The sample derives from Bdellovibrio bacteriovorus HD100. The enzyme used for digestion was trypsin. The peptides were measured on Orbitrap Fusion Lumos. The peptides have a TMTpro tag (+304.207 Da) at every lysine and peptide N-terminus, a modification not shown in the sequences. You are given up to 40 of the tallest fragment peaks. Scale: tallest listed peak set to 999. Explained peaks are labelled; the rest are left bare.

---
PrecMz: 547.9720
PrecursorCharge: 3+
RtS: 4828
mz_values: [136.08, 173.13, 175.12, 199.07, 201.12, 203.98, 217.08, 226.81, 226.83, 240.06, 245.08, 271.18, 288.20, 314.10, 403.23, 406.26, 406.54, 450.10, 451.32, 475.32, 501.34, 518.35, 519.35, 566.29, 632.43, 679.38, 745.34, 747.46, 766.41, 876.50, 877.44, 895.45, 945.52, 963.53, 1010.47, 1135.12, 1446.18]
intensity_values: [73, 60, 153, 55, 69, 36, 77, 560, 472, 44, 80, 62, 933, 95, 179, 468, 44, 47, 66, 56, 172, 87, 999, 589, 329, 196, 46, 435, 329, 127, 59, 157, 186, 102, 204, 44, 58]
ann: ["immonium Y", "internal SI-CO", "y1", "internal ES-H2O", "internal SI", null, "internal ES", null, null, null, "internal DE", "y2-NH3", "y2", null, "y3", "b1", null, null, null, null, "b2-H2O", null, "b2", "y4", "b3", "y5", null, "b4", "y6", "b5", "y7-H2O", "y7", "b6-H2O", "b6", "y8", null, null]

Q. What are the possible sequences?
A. {"TLIDESIYDLR": "99%"}

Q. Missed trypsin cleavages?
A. No, none.

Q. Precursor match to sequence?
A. Using the theoretical m/z of 547.9721, one obtains an error of -0.3 ppm.